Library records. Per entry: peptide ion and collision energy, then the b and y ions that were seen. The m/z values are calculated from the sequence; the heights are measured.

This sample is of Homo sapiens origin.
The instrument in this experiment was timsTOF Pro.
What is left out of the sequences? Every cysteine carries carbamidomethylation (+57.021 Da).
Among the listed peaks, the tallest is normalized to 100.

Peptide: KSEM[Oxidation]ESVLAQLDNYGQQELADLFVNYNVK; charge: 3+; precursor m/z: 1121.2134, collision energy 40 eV
523.287  100 <y(4)>
621.255  69 <b(5)>
637.330  67 <y(5)>
674.327  59 <b(12)++>
736.399  60 <y(6)>
776.904  84 <y(13)++>
841.391  53 <b(15)++>
883.467  52 <y(7)>
920.439  82 <b(8)>
991.477  47 <b(9)>
996.551  33 <y(8)>
1090.512  74 <b(19)++>
1111.578  28 <y(9)>
1119.535  81 <b(10)>
1122.053  75 <y(19)++>
1182.615  27 <y(10)>
1183.544  63 <b(21)++>
1221.600  67 <y(21)++>
1240.087  7 <b(22)++>
1313.621  69 <b(23)++>
1327.677  52 <y(23)++>
1363.155  87 <b(24)++>
1420.176  75 <b(25)++>

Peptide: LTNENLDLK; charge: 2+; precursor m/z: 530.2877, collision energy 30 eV
260.197  66 <y(2)>
329.182  40 <b(3)>
375.224  80 <y(3)>
488.308  56 <y(4)>
572.267  45 <b(5)>
602.351  100 <y(5)>
685.352  33 <b(6)>
731.393  66 <y(6)>
800.378  27 <b(7)>
845.436  95 <y(7)>
913.463  72 <b(8)>
946.484  59 <y(8)>

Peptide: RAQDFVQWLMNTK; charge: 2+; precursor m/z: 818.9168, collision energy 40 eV
362.203  64 <y(3)>
471.231  32 <b(4)>
493.244  31 <y(4)>
606.328  30 <y(5)>
618.299  41 <b(5)>
717.368  42 <b(6)>
792.407  100 <y(6)>
845.426  75 <b(7)>
920.466  14 <y(7)>
1019.534  30 <y(8)>
1031.506  42 <b(8)>
1144.590  23 <b(9)>
1166.603  31 <y(9)>
1275.630  48 <b(10)>

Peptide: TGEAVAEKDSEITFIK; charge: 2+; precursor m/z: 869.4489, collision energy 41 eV
288.119  42 <b(3)>
359.156  100 <b(4)>
458.225  61 <b(5)>
508.313  91 <y(4)>
658.304  58 <b(7)>
1209.636  7 <y(10)>
1230.585  27 <b(12)>
1280.673  40 <y(11)>

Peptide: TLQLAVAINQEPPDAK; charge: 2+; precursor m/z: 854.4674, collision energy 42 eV
343.198  100 <b(3)>
430.230  81 <y(4)>
527.282  59 <y(5)>
527.319  74 <b(5)>
626.387  68 <b(6)>
656.325  72 <y(6)>
697.424  70 <b(7)>
810.508  30 <b(8)>
898.427  57 <y(8)>
1011.511  41 <y(9)>
1052.610  59 <b(10)>
1082.548  58 <y(10)>
1252.653  30 <y(12)>

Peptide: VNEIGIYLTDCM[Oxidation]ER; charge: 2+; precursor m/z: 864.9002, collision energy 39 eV
343.161  100 <b(3)>
626.351  72 <b(6)>
726.255  30 <y(5)>
789.414  61 <b(7)>
940.386  30 <y(7)>
1216.534  51 <y(9)>
1273.555  10 <y(10)>

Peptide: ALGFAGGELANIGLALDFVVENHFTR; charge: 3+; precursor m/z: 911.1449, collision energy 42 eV
389.218  50 <b(4)>
423.235  53 <y(3)>
460.255  65 <b(5)>
501.262  83 <y(8)++>
574.796  87 <y(9)++>
632.309  100 <y(10)++>
674.337  48 <y(5)>
688.852  50 <y(11)++>
703.341  69 <b(8)>
724.370  77 <y(12)++>
780.912  88 <y(13)++>
803.379  57 <y(6)>
809.423  75 <y(14)++>
816.425  54 <b(9)>
902.448  30 <y(7)>
922.986  66 <y(16)++>
958.505  68 <y(17)++>
1001.505  50 <b(11)>
1001.516  26 <y(8)>
1015.047  7 <y(18)++>
1108.079  81 <y(20)++>
1114.589  47 <b(12)>
1136.590  48 <y(21)++>
1148.585  40 <y(9)>
1171.611  28 <b(13)>
1172.108  47 <y(22)++>
1245.642  38 <y(23)++>
1263.612  57 <y(10)>
1355.732  38 <b(15)>
1376.696  31 <y(11)>

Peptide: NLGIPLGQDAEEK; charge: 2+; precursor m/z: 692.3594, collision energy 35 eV
228.134  9 <b(2)>
276.155  8 <y(2)>
285.156  18 <b(3)>
398.240  13 <b(4)>
405.198  5 <y(3)>
476.235  10 <y(4)>
495.293  5 <b(5)>
591.262  11 <y(5)>
719.321  11 <y(6)>
776.342  19 <y(7)>
889.426  19 <y(8)>
986.479  100 <y(9)>
1099.563  6 <y(10)>
1156.584  19 <y(11)>

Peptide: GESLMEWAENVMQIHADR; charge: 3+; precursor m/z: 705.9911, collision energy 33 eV
274.103  83 <b(3)>
387.187  76 <b(4)>
498.242  100 <y(4)>
611.326  41 <y(5)>
642.312  46 <y(11)++>
647.271  54 <b(6)>
735.351  25 <y(12)++>
739.385  47 <y(6)>
799.873  51 <y(13)++>
833.350  26 <b(7)>
865.393  37 <y(14)++>
870.425  25 <y(7)>
969.493  35 <y(8)>
1212.579  23 <y(10)>